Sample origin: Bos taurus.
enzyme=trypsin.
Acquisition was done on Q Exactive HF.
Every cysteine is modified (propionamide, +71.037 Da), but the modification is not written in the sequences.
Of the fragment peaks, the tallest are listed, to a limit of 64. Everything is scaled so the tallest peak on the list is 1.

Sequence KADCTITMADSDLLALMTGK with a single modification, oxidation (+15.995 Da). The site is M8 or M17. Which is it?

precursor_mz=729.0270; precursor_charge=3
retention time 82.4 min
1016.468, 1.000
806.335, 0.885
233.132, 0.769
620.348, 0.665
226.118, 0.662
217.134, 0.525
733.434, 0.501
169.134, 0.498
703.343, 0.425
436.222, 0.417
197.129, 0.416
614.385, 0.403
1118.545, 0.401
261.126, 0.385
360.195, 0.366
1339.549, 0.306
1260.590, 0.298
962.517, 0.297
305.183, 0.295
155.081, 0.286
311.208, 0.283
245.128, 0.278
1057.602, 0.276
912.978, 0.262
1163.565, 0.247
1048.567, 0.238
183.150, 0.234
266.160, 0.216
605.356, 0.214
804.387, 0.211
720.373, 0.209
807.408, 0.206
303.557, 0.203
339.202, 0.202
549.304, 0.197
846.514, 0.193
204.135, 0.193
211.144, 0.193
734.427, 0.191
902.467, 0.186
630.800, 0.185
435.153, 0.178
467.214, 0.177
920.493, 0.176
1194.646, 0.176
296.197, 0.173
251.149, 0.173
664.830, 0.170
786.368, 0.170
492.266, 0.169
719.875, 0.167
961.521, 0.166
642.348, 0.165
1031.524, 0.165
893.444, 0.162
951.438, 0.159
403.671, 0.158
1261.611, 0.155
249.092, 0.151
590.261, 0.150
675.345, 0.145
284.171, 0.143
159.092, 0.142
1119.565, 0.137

The ions y4 at 436.222, y6 at 620.348 and y7 at 733.434 fit M8 and not M17. It is on M8, making the peptide KADCTITM(ox)ADSDLLALMTGK.

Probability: 90%
Peaks accounted for: y2 (204.135); y3 (305.183); int. TM(ox)AD (435.153); y4 (436.222); b8-H2O^2+ (467.214); y5 (549.304); b5 (590.261); y6 (620.348); a6 (675.345); b6 (703.343); y7 (733.434); b7-H2O (786.368); b7 (804.387); y8 (846.514); b8 (951.438); y9 (961.521); y10-NH3 (1031.524); y10 (1048.567); b12 (1339.549)